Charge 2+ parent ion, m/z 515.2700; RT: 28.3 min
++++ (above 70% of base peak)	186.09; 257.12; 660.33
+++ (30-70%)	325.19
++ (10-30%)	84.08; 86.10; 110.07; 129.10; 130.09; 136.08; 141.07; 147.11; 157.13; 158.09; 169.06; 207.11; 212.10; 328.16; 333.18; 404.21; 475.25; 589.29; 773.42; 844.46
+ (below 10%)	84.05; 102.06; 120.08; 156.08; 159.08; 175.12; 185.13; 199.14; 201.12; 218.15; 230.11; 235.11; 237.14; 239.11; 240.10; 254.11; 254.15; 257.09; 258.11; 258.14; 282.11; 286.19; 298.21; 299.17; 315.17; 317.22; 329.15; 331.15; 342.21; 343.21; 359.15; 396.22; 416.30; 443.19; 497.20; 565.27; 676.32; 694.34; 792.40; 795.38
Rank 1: ANAIANAAE(+57.02)K, 90%
PTMs: carbamidomethylation on E9
Precursor mass error: +0.4 ppm
Intensity explained: 68%
Bond coverage: 8 of 9
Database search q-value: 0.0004
Order not fixed by the main ion series: A1-N2
What each peak is:
m/z 147.11: y1
m/z 333.18: y2
m/z 404.21: y3
m/z 475.25: y4
m/z 589.29: y5
m/z 660.33: y6
m/z 773.42: y7
m/z 844.46: y8
m/z 186.09: b2
m/z 257.12: b3
m/z 129.10: y1-H2O
m/z 130.09: y1-NH3
m/z 315.17: y2-H2O
m/z 169.06: b2-NH3
m/z 239.11: b3-H2O
m/z 240.10: b3-NH3
m/z 158.09: a2
m/z 157.13: int AI-CO
m/z 185.13: int AI
m/z 299.17: int NAI
m/z 328.16: int ANAA
m/z 329.15: int AAE(+57.02)
m/z 443.19: int NAAE(+57.02)
m/z 84.08: imm K-NH3
m/z 86.10: imm L/I

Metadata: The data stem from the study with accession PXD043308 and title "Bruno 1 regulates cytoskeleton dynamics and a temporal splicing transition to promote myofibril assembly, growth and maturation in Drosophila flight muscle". The sample material stems from Drosophila melanogaster. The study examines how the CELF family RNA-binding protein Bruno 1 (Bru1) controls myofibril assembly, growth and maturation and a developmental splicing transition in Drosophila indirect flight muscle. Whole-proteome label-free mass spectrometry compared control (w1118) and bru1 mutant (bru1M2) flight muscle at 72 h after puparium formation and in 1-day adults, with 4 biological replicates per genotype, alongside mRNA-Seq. Proteins were proteolysed with trypsin. MS/MS on Q Exactive HF, fragmentation by HCD.